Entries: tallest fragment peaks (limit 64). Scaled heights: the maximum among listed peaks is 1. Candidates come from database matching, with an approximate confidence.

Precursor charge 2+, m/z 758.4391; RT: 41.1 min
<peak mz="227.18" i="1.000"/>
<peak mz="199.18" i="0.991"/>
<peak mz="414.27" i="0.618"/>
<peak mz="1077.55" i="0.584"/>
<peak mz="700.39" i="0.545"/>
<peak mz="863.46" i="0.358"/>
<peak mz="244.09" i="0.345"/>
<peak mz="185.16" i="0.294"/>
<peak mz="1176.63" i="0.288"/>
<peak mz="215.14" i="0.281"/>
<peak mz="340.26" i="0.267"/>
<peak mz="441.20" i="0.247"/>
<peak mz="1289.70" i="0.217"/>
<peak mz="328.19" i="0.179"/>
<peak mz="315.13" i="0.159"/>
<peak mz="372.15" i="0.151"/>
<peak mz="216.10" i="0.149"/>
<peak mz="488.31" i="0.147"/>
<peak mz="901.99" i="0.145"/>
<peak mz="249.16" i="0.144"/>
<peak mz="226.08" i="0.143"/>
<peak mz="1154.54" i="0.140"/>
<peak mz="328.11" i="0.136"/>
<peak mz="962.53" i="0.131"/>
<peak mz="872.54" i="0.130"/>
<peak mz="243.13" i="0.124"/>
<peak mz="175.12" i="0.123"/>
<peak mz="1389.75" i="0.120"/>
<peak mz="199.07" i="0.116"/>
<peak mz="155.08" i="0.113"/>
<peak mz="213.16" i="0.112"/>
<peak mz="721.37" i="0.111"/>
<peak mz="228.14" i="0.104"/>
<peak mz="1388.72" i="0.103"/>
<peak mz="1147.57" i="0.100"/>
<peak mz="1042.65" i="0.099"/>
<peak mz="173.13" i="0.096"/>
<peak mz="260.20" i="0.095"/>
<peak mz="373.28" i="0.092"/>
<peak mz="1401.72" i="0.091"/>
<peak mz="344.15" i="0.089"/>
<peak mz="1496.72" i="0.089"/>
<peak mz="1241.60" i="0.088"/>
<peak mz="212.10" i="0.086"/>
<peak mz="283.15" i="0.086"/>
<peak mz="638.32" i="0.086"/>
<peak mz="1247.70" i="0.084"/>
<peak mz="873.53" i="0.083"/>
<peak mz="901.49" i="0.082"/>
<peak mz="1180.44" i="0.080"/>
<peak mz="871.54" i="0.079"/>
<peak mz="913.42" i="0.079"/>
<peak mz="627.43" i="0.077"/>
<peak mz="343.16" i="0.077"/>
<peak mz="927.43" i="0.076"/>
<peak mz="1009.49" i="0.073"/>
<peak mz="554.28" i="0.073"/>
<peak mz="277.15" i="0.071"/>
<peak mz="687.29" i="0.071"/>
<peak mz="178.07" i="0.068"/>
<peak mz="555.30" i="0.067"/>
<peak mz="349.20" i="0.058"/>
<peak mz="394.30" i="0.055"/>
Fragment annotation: y2 = 260.20, y3 = 373.28, y4 = 488.31, y6 = 700.39, y7 = 863.46, y8 = 962.53, y9 = 1077.55, y10 = 1176.63, y11 = 1289.70, b2 = 227.18, b3 = 340.26, a2 = 199.18, internal-LV-CO = 185.16, internal-LV = 213.16, internal-PDD = 328.11, internal-LVD = 328.19, internal-DDL = 344.15, internal-PDDL = 441.20, internal-PDDLI = 554.28
Best match: LILVDVYPDDLIK
Certainty: 99%
Mods: none
Molecular formula: C72H118N14O21
Bonds covered: 9 of 12
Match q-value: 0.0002
Measured neutral mass: 1514.864 Da

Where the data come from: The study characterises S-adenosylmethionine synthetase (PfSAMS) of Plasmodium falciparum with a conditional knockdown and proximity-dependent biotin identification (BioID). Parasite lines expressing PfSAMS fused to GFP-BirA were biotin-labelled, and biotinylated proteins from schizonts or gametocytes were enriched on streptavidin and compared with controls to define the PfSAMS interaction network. Experimental condition: organism: Plasmodium falciparum; strain: NF54; extract: streptavidin pull-down of biotinylated proteins; method: nanoLC-MS/MS Orbitrap Exploris 480 DDA positive mode. Enzyme used for proteolysis: trypsin. The data were collected using HCD fragmentation.